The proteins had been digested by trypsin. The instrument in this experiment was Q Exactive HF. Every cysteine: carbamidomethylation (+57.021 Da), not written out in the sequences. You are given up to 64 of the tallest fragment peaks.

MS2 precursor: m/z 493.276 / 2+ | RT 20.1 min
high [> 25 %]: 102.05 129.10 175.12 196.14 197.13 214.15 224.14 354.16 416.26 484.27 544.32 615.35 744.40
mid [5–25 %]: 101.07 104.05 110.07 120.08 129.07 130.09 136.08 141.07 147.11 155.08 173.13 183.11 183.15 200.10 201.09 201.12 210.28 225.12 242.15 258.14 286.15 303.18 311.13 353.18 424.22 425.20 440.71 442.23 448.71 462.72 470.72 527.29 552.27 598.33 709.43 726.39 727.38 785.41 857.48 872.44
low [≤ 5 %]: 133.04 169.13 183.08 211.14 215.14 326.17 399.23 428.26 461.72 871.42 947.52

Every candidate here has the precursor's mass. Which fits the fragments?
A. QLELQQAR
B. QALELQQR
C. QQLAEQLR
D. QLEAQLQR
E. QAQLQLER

D.

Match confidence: 99%
Explained peaks: a1 = 101.07 | imm(E) = 102.05 | y1 = 175.12 | int(EA-18) = 183.08 | int(AQ) = 200.10 | int(EA) = 201.09 | a2 = 214.15 | b2-18 = 224.14 | b2-17 = 225.12 | b2 = 242.15 | y2-17 = 286.15 | y2 = 303.18 | b3-18 = 353.18 | b3-17 = 354.16 | y3-17 = 399.23 | y3 = 416.26 | b4-18 = 424.22 | b4-17 = 425.20 | b4 = 442.23 | p-18^2+ = 484.27 | y4-17 = 527.29 | y4 = 544.32 | b5-18 = 552.27 | y5-17 = 598.33 | y5 = 615.35 | y6-18 = 726.39 | y6-17 = 727.38 | y6 = 744.40 | y7 = 857.48